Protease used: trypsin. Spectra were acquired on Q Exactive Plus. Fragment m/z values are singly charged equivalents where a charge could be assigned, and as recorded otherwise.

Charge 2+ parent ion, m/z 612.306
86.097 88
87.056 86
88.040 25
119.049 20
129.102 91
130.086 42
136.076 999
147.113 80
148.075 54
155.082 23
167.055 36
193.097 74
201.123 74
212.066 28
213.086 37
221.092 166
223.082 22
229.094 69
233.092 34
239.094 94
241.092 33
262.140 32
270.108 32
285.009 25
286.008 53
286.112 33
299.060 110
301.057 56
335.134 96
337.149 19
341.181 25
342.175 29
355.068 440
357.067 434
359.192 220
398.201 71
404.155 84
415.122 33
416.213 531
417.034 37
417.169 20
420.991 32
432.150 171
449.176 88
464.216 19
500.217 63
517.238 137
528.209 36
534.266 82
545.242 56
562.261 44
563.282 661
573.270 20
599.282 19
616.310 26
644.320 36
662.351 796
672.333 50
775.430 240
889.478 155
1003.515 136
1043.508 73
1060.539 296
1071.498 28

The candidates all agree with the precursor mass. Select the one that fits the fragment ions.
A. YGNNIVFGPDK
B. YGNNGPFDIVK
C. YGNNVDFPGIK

A. Matched ions (b and y): 14 for A, 8 for B and 8 for C.

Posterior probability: 99%
Interpreted peaks: 86.097 Imm-L/I; 87.056 Imm-N; 88.040 Imm-D; 129.102 y1-H2O; 130.086 y1-NH3; 136.076 Imm-Y; 147.113 y1; 155.082 internal GP; 193.097 a2; 213.086 internal PD; 221.092 b2; 229.094 internal NN; 262.140 y2; 270.108 internal GPD; 286.112 internal GNN; 335.134 b3; 341.181 y3-H2O; 342.175 internal NNI; 359.192 y3; 398.201 y4-H2O; 416.213 y4; 432.150 b4-NH3; 449.176 b4; 534.266 a5; 562.261 b5; 563.282 y5; 662.351 y6; 775.430 y7; 889.478 y8; 1003.515 y9; 1043.508 y10-NH3; 1060.539 y10